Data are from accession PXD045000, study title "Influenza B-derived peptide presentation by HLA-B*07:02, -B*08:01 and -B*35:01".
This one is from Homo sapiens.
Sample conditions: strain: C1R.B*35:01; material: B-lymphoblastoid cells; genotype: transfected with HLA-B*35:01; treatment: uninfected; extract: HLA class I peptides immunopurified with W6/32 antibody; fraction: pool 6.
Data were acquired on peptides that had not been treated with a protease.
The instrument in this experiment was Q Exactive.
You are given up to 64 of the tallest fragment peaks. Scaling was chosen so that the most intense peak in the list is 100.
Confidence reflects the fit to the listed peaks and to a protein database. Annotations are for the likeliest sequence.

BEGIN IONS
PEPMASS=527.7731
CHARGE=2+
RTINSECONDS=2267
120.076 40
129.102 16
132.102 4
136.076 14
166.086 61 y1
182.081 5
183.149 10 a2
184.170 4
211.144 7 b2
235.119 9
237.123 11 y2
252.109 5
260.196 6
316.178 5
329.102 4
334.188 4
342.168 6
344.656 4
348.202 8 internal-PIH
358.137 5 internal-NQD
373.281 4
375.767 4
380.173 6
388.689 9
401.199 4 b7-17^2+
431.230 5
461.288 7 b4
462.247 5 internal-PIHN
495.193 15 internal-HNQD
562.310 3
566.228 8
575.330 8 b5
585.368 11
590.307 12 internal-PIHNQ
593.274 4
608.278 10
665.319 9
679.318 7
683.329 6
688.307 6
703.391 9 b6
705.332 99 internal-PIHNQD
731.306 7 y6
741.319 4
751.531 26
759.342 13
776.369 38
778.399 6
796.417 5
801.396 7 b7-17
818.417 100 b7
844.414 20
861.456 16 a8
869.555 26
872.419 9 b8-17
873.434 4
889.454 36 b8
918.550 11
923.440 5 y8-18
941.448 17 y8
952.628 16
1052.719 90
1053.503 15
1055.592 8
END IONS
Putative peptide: LPIHNQDAF
Probability correct: 99%
Competing matches: none found
Calculated mass: 1053.5243 Da
Error: +6.9 ppm
Matched intensity: 48%
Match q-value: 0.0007
Species: Homo sapiens
Observed mass: 1053.532 Da